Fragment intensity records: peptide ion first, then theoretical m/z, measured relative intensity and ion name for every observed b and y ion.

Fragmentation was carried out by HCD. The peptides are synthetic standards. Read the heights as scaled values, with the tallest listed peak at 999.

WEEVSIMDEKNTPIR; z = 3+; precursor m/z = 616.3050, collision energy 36
{175.119, 420} [y1]
{288.203, 30} [y2]
{316.129, 220} [b2]
{364.724, 70} [y6++]
{385.256, 549} [y3]
{429.246, 90} [y7++]
{445.172, 120} [b3]
{486.303, 360} [y4]
{486.759, 90} [y8++]
{552.279, 340} [y9++]
{600.346, 769} [y5]
{608.821, 90} [y10++]
{652.337, 350} [y11++]
{701.872, 110} [y12++]
{728.441, 470} [y6]
{766.393, 80} [y13++]
{830.914, 70} [y14++]
{857.484, 569} [y7]
{972.511, 789} [y8]
{1103.551, 999} [y9]
{1216.635, 190} [y10]
{1303.667, 350} [y11]
{1402.736, 20} [y12]

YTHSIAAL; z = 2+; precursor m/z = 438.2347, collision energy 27
{132.102, 999} [y1]
{203.139, 440} [y2]
{274.176, 20} [y3]
{337.169, 20} [b6++]
{372.687, 10} [b7++]
{402.177, 110} [b3]
{489.209, 230} [b4]
{602.293, 120} [b5]
{673.330, 500} [b6]
{744.367, 330} [b7]

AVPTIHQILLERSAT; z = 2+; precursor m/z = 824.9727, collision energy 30
{171.113, 70} [b2]
{268.166, 20} [b3]
{369.213, 20} [b4]
{434.236, 40} [y4]
{482.297, 10} [b5]
{563.278, 50} [y5]
{584.328, 160} [y10++]
{619.356, 20} [b6]
{640.870, 40} [y11++]
{676.362, 70} [y6]
{691.394, 30} [y12++]
{729.925, 10} [b13++]
{739.920, 999} [y13++]
{747.415, 30} [b7]
{765.444, 20} [b14++]
{789.446, 140} [y7]
{860.499, 20} [b8]
{902.531, 110} [y8]
{1030.589, 150} [y9]
{1167.648, 220} [y10]
{1280.732, 30} [y11]
{1381.780, 30} [y12]
{1478.833, 70} [y13]

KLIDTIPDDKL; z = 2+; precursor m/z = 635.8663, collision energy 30
{132.102, 34} [y1]
{242.186, 148} [b2]
{260.197, 216} [y2]
{355.270, 193} [b3]
{375.224, 318} [y3]
{470.297, 193} [b4]
{490.251, 34} [y4]
{571.345, 136} [b5]
{587.304, 999} [y5]
{684.429, 545} [b6]
{700.388, 79} [y6]
{781.482, 11} [b7]
{801.435, 91} [y7]
{896.509, 159} [b8]
{916.462, 193} [y8]
{1011.536, 170} [b9]
{1029.546, 261} [y9]
{1139.631, 11} [b10]
{1142.630, 102} [y10]